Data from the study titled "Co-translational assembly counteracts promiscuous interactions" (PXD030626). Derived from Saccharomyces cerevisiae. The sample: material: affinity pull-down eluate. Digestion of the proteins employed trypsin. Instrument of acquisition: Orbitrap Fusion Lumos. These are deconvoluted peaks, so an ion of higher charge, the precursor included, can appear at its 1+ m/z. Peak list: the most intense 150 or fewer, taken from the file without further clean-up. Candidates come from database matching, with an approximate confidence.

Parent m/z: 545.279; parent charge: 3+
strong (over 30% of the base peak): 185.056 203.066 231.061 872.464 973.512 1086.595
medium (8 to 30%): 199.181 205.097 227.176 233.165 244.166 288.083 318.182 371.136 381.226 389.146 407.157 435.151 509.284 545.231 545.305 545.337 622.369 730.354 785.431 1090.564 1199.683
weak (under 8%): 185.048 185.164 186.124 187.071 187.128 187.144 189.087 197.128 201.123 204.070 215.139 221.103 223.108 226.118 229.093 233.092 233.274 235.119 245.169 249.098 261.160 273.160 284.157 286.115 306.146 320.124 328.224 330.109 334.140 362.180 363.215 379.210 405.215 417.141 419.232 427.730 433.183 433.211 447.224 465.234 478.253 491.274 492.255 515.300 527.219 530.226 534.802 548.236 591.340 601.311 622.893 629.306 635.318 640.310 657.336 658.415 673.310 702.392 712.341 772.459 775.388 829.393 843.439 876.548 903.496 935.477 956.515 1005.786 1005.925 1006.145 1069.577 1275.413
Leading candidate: DDGFILTSYLQHPK
Posterior probability: 99%
Modifications: none
Molecular formula: C75H112N18O23
Share of listed intensity explained: 68%
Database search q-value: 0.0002
Ions assigned: 973.512 y8 | 872.464 y7 | 1086.595 y9 | 231.061 b2 | 203.066 a2 | 622.369 y5 | 785.431 y6 | 244.166 y2 | 288.083 b3 | 381.226 y3 | 318.182 internal GFI | 199.181 internal IL-CO | 509.284 y4 | 407.157 a4 | 233.165 internal FI-CO | 1199.683 y10 | 227.176 internal IL | 205.097 internal GF | 435.151 b4 | 187.144 internal LT-CO | 702.392 y12^2+ | 261.160 internal FI | 417.141 b4-H2O | 215.139 internal LT | 320.124 internal DGF | 491.274 y4-H2O | 379.210 internal LQH | 245.169 y2 iso1 | 363.215 y3-H2O | 548.236 b5 | 530.226 b5-H2O | 235.119 internal HP | 197.128 internal LT-H2O | 1069.577 y9-NH3 | 204.070 a2 iso1 | 492.255 y4-NH3 | 465.234 internal LTSY | 591.340 y10-H2O^2+ | 328.224 internal ILT | 405.215 internal YLQ | 433.211 internal DGFI | 478.253 y8-H2O^2+ | 427.730 y7-H2O^2+ | 534.802 y9-H2O^2+ | 189.087 internal TS